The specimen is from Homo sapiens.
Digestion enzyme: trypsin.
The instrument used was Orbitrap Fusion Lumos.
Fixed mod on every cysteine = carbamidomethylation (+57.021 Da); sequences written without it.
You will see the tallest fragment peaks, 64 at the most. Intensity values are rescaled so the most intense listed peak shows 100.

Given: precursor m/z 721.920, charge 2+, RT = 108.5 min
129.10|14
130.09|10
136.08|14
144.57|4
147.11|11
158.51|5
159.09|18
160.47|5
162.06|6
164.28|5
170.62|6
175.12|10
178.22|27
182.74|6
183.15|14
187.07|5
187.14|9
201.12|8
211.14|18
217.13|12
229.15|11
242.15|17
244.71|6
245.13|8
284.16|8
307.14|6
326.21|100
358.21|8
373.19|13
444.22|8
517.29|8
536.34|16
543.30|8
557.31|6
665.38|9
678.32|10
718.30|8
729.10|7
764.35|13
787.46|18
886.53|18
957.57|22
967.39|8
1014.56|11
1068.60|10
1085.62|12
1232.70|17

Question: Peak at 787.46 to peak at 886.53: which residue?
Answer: The gap amounts to 99.07; the matching residue is valine (V) at residue mass 99.07.

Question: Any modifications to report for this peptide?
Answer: No modifications to list.

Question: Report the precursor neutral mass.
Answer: With 1.00728 as the proton mass, (m/z − 1.00728) × 2 = 1441.825 Da.

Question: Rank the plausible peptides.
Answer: LPFQAVTAQLAGVK
Assignment confidence: 99%

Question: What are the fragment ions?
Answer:
ion	m/z
y1-H2O	129.10
y1-NH3	130.09
y1	147.11
a2	183.15
b2	211.14
y2-NH3	229.15
int LAG	242.15
b3	358.21
int PFQ	373.19
int PFQA	444.22
b5	557.31
y13 2+	665.38
y8	787.46
y9	886.53
y10	957.57
y11-NH3	1068.60
y11	1085.62
y12	1232.70

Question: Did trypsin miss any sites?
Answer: None.

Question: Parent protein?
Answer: Tudor domain-containing protein 7 (TDRD7, Q8NHU6), residues 1015 to 1028.